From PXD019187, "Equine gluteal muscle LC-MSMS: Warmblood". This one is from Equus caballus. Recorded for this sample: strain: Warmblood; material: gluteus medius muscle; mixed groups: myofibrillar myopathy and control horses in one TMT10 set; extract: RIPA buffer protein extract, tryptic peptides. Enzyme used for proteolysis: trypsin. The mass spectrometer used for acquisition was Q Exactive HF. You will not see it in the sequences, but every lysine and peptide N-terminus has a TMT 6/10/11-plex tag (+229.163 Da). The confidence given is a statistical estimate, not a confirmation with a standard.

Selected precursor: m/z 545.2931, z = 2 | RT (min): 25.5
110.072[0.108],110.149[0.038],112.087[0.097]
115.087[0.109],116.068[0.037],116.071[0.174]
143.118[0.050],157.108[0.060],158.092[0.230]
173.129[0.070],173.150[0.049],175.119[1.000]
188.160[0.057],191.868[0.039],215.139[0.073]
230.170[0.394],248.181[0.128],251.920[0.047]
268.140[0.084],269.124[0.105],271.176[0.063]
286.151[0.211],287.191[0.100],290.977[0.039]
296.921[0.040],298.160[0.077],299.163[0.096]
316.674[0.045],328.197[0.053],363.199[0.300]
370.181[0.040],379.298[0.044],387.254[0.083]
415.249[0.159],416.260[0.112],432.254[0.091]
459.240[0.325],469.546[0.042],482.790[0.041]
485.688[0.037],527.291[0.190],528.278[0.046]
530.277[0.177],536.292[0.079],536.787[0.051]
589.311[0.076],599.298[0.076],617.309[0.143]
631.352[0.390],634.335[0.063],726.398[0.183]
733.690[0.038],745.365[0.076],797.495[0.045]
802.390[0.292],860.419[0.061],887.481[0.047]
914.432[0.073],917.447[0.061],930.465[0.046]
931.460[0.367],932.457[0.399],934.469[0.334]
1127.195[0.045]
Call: GGDASQGLR
Reliability: high
Mods: only the fixed ones
Calculated mass: 1088.5777 Da
Mass error: -5.6 ppm
Matched intensity: 44%
Observed mass: 1088.572 Da
Residues whose order the peaks leave open: G2-D3
Peak identities: immonium R-17 (112.087); y1-18 (157.108); y1-17 (158.092); y1 (175.119); tag ion (230.170); y2-17 (271.176); b1 (287.191); y3-17 (328.197); b3 (459.240); b4 (530.277); precursor-18^2 (536.292); precursor-17^2 (536.787); a5 (589.311); b5-18 (599.298); b5 (617.309); y6 (631.352); b6 (745.365); b7 (802.390)